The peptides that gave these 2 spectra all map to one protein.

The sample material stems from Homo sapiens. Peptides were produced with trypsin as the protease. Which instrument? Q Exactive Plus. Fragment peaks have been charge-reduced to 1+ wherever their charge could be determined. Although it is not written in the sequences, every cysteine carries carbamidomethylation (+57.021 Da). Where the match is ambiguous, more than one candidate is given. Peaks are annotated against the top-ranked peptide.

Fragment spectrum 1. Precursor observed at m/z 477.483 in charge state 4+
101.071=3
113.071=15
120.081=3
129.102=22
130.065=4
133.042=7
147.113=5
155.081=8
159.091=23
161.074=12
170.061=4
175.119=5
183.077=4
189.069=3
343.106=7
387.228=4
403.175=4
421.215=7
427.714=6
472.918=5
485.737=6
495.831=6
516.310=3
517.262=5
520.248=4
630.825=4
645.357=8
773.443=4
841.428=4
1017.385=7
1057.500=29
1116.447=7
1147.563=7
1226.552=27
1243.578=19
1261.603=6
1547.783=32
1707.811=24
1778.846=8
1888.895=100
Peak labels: a1 (101.071) | y1-H2O (129.102) | imm. C(cam) (133.042) | y1 (147.113) | b2-NH3 (183.077) | b3-NH3 (343.106) | y6^2 (387.228) | internal MDR (403.175) | y12^3 (472.918) | y4 (516.310) | y5 (645.357) | y6 (773.443) | b9-H2O (1017.385) | b10-H2O (1116.447) | y13 (1547.783) | y14 (1707.811) | y15 (1778.846)
Call: QACMDRDSAVKELQQK
Estimated probability: 99%
Other possibilities: n/a

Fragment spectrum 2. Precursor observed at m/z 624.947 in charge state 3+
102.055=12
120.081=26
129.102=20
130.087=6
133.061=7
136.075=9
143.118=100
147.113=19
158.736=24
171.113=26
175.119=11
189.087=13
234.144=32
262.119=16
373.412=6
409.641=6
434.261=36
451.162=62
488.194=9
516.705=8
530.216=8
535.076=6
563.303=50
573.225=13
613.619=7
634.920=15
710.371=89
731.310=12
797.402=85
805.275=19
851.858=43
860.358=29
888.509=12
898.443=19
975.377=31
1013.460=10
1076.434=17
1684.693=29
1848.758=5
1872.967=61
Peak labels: imm. E (102.055) | imm. F (120.081) | y1-H2O (129.102) | y1-NH3 (130.087) | a2 (143.118) | y1 (147.113) | b2 (171.113) | internal TS (189.087) | y2 (234.144) | y4 (434.261) | b8^2 (488.194) | internal RDEE (530.216) | y5 (563.303) | b10-H2O^2 (573.225) | y6 (710.371) | b6 (731.310) | y7 (797.402) | y14^2 (851.858) | b7 (860.358) | y8 (898.443) | b8 (975.377) | b9 (1076.434) | y14-H2O (1684.693)
Call: GLCRDEEDTSFESLSK
Estimated probability: 99%
Other possibilities: n/a

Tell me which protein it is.
TRAF family member-associated NF-kappa-B activator (TANK, Q92844).

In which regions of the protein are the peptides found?
QACMDRDSAVKELQQK (18-33), GLCRDEEDTSFESLSK (216-231).

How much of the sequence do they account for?
covered=32; length=425 residues; coverage=8%